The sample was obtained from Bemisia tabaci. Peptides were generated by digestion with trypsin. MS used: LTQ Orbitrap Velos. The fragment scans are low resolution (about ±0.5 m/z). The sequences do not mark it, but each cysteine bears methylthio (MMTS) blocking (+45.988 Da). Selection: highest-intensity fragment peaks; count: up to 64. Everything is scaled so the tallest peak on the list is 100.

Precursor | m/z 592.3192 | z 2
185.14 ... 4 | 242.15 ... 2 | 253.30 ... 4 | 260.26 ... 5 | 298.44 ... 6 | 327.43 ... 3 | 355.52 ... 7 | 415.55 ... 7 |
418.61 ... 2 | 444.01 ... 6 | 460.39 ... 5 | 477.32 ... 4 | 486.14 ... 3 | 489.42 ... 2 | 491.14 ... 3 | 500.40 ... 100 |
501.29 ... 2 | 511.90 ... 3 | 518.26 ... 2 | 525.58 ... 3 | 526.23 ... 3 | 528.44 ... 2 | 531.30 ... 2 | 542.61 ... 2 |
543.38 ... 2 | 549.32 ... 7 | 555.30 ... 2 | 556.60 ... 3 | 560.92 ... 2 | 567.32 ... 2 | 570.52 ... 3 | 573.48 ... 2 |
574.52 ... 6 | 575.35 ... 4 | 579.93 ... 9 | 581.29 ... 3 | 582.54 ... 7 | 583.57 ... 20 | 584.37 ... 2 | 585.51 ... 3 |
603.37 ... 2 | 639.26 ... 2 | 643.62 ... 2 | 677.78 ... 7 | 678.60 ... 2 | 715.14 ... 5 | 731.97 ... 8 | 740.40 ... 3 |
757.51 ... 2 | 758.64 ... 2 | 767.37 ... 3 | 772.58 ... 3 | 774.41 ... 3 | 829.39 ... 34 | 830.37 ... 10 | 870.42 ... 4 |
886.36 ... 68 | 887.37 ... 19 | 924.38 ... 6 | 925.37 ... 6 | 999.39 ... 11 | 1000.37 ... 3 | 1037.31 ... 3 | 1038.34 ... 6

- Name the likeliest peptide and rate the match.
  ALIGPENNDLK (firm)

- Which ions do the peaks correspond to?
  185.14 = b2; 242.15 = y2-H2O; 260.26 = y2; 500.40 = y9²⁺; 581.29 = b6; 583.57 = precursor-H2O²⁺; 731.97 = y6; 829.39 = y7; 830.37 = y7 13C; 886.36 = y8; 887.37 = y8 13C; 924.38 = b9; 999.39 = y9; 1000.37 = y9 13C

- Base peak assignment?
  The m/z 500.40 peak is y9²⁺, meaning the last 9 residues (IGPENNDLK), charge 2+.

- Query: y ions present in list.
  y2, y6, y7, y8 and y9.

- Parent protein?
  Presequence protease, mitochondrial (BEMITA_LOCUS4463, A0A9P0A2X2), residues 1034 to 1044.